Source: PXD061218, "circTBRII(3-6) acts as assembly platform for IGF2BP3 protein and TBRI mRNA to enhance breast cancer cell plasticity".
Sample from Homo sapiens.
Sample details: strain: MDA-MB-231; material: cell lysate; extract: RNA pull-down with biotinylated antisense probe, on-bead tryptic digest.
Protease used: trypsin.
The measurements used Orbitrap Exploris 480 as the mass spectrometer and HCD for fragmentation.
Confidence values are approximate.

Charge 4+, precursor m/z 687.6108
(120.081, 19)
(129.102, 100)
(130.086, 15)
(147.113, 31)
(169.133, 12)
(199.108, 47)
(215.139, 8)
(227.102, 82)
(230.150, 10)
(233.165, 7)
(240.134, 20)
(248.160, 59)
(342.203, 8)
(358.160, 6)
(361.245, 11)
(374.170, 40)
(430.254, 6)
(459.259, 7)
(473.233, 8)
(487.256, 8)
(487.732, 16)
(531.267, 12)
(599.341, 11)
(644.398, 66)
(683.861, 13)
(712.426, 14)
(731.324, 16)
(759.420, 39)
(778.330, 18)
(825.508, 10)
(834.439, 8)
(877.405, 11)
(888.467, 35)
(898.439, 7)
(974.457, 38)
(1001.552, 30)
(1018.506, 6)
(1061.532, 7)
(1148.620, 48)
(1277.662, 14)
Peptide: KELDILLQEKIESPHPVDWNDTK
Probability correct: 0.90
PTMs: none | Calculated mass: 2746.4178 Da | Mass error: -1.3 ppm | Intensity explained: 40% | Backbone bonds with an ion: 8 of 22 | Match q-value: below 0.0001 | Taxon: Homo sapiens
Fragment matches:
129.102	y1-18
130.086	y1-17
147.113	y1
230.150	a2
240.134	b2-18
248.160	y2
342.203	internal LDI
358.160	internal ELD
487.732	y8(2+)
599.341	b5
712.426	b6
778.330	y6
825.508	b7
877.405	y7
974.457	y8
1018.506	y17(2+)